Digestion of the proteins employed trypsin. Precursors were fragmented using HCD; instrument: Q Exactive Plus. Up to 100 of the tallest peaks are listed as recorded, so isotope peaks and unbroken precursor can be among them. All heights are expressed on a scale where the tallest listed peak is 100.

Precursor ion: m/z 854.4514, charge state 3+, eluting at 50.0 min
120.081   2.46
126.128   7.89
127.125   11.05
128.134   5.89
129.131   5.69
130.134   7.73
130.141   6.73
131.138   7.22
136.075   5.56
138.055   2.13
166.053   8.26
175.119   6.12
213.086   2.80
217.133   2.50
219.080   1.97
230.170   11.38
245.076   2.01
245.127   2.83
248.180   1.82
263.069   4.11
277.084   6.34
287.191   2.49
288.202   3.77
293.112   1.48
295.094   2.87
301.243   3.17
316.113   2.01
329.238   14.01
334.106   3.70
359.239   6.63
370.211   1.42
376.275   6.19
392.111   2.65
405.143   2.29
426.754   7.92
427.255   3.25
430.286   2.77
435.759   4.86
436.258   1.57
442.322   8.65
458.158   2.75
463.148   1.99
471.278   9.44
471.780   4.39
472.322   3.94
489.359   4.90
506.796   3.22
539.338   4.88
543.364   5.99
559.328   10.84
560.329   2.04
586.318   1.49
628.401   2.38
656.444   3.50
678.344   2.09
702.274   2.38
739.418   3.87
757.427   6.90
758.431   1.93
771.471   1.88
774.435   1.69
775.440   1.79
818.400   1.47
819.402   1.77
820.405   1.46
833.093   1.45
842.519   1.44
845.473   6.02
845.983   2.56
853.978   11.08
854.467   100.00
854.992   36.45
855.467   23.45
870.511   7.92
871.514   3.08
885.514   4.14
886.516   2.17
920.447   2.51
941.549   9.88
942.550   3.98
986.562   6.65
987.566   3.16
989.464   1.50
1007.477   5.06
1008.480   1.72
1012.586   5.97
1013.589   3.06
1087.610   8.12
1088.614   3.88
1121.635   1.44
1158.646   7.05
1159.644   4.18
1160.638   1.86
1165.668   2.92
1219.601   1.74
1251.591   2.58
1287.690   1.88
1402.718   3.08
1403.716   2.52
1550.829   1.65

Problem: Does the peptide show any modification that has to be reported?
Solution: Yes: a TMT 6/10/11-plex tag on the N-terminus and oxidation on M9.

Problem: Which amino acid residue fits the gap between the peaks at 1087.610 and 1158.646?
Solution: The spacing of 71.036 matches alanine (A), whose residue mass is 71.037.

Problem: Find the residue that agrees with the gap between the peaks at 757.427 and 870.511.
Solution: That is a gap of 113.084, so it matches leucine or isoleucine (L/I) (residue mass 113.084).

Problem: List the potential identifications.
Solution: (tmt)-SLEPTLAAM(ox)DEATTNDLALALR - 0.99

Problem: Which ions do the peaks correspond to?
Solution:
| m/z | ion |
|---|---|
| 175.119 | y1 |
| 288.202 | y2 |
| 359.239 | y3 |
| 472.322 | y4 |
| 543.364 | y5 |
| 656.444 | y6 |
| 771.471 | y7 |
| 885.514 | y8 |
| 986.562 | y9 |
| 1087.610 | y10 |
| 1158.646 | y11 |
| 1287.690 | y12 |
| 1402.718 | y13 |
| 430.286 | b2 |
| 559.328 | b3 |
| 757.427 | b5 |
| 870.511 | b6 |
| 941.549 | b7 |
| 1012.586 | b8 |
| 739.418 | b5-H2O |
| 842.519 | a6 |
| 316.113 | int(DEA) |
| 334.106 | int(AM(ox)D) |
| 392.111 | int(M(ox)DE) |
| 405.143 | int(AAM(ox)D) |
| 463.148 | int(AM(ox)DE) |
| 230.170 | whole tag |
| 126.128 | reporter |
| 127.125 | reporter |
| 128.134 | reporter |
| 129.131 | reporter |
| 130.134 | reporter |
| 130.141 | reporter |
| 131.138 | reporter |
| 560.329 | b3 13C |
| 758.431 | b5 13C |
| 871.514 | b6 13C |
| 886.516 | y8 13C |
| 942.550 | b7 13C |
| 987.566 | y9 13C |
| 1013.589 | b8 13C |
| 1088.614 | y10 13C |
| 1159.644 | y11 13C |
| 1160.638 | y11 13C2 |
| 1403.716 | y13 13C |